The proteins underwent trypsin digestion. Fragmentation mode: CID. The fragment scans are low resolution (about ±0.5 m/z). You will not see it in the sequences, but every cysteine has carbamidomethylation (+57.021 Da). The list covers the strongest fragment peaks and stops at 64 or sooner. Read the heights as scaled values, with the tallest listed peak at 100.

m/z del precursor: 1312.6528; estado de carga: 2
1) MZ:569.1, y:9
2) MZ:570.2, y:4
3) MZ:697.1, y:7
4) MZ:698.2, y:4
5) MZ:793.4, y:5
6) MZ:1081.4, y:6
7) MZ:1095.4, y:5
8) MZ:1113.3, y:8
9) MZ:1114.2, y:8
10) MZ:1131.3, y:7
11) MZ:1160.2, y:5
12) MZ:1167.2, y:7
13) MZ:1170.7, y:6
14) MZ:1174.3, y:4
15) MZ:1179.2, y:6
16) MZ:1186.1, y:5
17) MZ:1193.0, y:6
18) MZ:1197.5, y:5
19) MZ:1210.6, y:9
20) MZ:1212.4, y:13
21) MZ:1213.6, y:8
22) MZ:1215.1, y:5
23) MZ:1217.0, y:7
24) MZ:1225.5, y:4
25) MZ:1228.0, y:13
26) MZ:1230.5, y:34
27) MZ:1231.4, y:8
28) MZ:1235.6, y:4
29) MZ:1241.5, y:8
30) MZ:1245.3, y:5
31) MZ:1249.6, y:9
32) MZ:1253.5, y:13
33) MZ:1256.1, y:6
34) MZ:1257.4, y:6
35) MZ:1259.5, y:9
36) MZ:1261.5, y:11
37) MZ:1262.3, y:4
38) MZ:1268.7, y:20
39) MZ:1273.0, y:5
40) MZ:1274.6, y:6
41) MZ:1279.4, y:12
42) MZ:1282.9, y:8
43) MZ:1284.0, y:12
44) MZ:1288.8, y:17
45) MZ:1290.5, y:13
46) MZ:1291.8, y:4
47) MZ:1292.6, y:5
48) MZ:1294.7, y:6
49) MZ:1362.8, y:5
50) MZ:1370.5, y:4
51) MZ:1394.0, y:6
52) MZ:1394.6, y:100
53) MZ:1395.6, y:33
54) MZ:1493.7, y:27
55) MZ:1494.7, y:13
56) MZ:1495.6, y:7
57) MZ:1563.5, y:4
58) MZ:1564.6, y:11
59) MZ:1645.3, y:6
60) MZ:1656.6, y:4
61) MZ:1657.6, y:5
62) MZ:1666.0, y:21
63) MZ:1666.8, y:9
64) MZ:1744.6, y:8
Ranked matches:
  ETPATSSEGVTAVPSEISPSPPTPASK	90%
Molecular formula: C112H182N28O44; Calculated monoisotopic mass: 2623.2865 Da; Precursor mass error: +1.7 ppm; Share of listed intensity explained: 47%; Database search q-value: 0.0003; Order not fixed by the main ion series: E1-V10, P14-S15, S18-K27
Explained peaks:
1) MZ:569.1, y:9, annotation:b6-H2O
2) MZ:570.2, y:4, annotation:b6-H2O M+1
3) MZ:697.1, y:7, annotation:n/a
4) MZ:698.2, y:4, annotation:n/a
5) MZ:793.4, y:5, annotation:n/a
6) MZ:1081.4, y:6, annotation:y11
7) MZ:1095.4, y:5, annotation:n/a
8) MZ:1113.3, y:8, annotation:n/a
9) MZ:1114.2, y:8, annotation:n/a
10) MZ:1131.3, y:7, annotation:b12
11) MZ:1160.2, y:5, annotation:n/a
12) MZ:1167.2, y:7, annotation:n/a
13) MZ:1170.7, y:6, annotation:n/a
14) MZ:1174.3, y:4, annotation:n/a
15) MZ:1179.2, y:6, annotation:n/a
16) MZ:1186.1, y:5, annotation:n/a
17) MZ:1193.0, y:6, annotation:n/a
18) MZ:1197.5, y:5, annotation:n/a
19) MZ:1210.6, y:9, annotation:y12
20) MZ:1212.4, y:13, annotation:b13-H2O
21) MZ:1213.6, y:8, annotation:b13-H2O M+1
22) MZ:1215.1, y:5, annotation:n/a
23) MZ:1217.0, y:7, annotation:n/a
24) MZ:1225.5, y:4, annotation:n/a
25) MZ:1228.0, y:13, annotation:n/a
26) MZ:1230.5, y:34, annotation:b13
27) MZ:1231.4, y:8, annotation:b13 M+1
28) MZ:1235.6, y:4, annotation:n/a
29) MZ:1241.5, y:8, annotation:n/a
30) MZ:1245.3, y:5, annotation:n/a
31) MZ:1249.6, y:9, annotation:n/a
32) MZ:1253.5, y:13, annotation:n/a
33) MZ:1256.1, y:6, annotation:n/a
34) MZ:1257.4, y:6, annotation:n/a
35) MZ:1259.5, y:9, annotation:n/a
36) MZ:1261.5, y:11, annotation:n/a
37) MZ:1262.3, y:4, annotation:n/a
38) MZ:1268.7, y:20, annotation:n/a
39) MZ:1273.0, y:5, annotation:n/a
40) MZ:1274.6, y:6, annotation:n/a
41) MZ:1279.4, y:12, annotation:n/a
42) MZ:1282.9, y:8, annotation:n/a
43) MZ:1284.0, y:12, annotation:n/a
44) MZ:1288.8, y:17, annotation:n/a
45) MZ:1290.5, y:13, annotation:n/a
46) MZ:1291.8, y:4, annotation:n/a
47) MZ:1292.6, y:5, annotation:n/a
48) MZ:1294.7, y:6, annotation:n/a
49) MZ:1362.8, y:5, annotation:n/a
50) MZ:1370.5, y:4, annotation:n/a
51) MZ:1394.0, y:6, annotation:n/a
52) MZ:1394.6, y:100, annotation:y14
53) MZ:1395.6, y:33, annotation:y14 M+1
54) MZ:1493.7, y:27, annotation:y15
55) MZ:1494.7, y:13, annotation:y15 M+1
56) MZ:1495.6, y:7, annotation:n/a
57) MZ:1563.5, y:4, annotation:n/a
58) MZ:1564.6, y:11, annotation:y16
59) MZ:1645.3, y:6, annotation:n/a
60) MZ:1656.6, y:4, annotation:b17
61) MZ:1657.6, y:5, annotation:n/a
62) MZ:1666.0, y:21, annotation:y17
63) MZ:1666.8, y:9, annotation:n/a
64) MZ:1744.6, y:8, annotation:n/a